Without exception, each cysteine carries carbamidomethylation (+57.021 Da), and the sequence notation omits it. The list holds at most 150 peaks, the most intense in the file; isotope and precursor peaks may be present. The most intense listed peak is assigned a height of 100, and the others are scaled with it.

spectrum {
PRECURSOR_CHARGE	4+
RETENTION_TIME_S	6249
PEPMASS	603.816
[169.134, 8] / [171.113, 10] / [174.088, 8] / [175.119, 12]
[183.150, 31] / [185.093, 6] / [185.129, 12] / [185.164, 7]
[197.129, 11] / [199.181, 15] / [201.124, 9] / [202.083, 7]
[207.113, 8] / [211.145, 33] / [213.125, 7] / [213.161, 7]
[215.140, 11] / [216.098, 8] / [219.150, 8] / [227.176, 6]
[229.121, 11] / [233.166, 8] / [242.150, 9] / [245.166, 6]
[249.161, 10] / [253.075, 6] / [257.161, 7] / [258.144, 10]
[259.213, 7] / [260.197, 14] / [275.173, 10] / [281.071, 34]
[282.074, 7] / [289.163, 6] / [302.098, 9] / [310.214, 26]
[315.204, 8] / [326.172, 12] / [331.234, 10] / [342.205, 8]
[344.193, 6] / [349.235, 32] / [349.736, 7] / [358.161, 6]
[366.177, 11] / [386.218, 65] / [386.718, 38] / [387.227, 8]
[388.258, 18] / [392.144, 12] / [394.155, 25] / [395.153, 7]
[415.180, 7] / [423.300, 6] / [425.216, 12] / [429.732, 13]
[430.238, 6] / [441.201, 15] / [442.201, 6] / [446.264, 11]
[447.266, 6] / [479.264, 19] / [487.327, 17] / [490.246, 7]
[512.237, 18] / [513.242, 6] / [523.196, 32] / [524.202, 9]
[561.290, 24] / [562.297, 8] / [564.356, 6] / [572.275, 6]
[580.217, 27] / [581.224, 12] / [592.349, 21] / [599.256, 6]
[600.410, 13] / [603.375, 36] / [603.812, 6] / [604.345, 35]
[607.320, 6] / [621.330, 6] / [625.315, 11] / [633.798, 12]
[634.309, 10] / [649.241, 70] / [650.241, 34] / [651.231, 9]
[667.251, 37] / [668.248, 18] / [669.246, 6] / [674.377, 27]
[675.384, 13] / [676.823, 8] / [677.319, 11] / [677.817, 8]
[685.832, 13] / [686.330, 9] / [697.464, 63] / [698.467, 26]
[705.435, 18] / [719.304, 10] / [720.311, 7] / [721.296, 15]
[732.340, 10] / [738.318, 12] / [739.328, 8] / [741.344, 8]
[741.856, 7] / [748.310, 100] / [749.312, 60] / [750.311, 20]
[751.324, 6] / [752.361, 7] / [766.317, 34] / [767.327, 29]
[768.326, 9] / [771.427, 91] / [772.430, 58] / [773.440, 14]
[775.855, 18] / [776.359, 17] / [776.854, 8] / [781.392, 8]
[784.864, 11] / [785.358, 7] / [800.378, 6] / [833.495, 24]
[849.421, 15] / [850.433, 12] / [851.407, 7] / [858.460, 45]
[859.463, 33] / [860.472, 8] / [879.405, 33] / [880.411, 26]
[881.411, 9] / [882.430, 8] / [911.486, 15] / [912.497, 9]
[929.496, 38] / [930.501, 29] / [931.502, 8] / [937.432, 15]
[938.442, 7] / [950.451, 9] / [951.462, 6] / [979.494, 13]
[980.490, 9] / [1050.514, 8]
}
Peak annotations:
- y2, 275.173
- y3, 388.258
- y4, 487.327
- y5, 600.410
- y6, 697.464
- y6^2, 349.235
- b2, 229.121
- b6, 800.378
- b7, 937.432
- b8, 1050.514
- b10^2, 633.798
- b11^2, 677.319
- b12^2, 741.344
- b13^2, 784.864
- y2-H2O, 257.161
- y2-NH3, 258.144
- b12-H2O^2, 732.340
- b13-H2O^2, 775.855
- a2, 201.124
- precursor^4, 603.812
- y6^2 M+1, 349.736
- b11^2 M+1, 677.817
- y6 M+1, 698.467
- b13-H2O^2 M+1, 776.359
- b13-H2O^2 M+2, 776.854
- b7 M+1, 938.442
Candidate: LN[Deamidated]TFHWHITDSQSFPLVLQK (98%)
PTMs: deamidation on N2
Molecular formula: C113H166N28O31
Bonds covered: 13 of 19
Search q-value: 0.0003
Neutral mass: 2411.235 Da
Order not fixed by the main ion series: L1-N2, T3-W6, T9-D10, Q19-K20

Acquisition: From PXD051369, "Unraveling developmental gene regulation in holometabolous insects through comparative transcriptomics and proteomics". The analysed material came from Bombyx mori. The sample: material: whole animal; time: pupa, day 3 post-pupation; stage: pupa. Protease used: trypsin. Peptides were fragmented with HCD and the spectra were recorded on Orbitrap Exploris 480.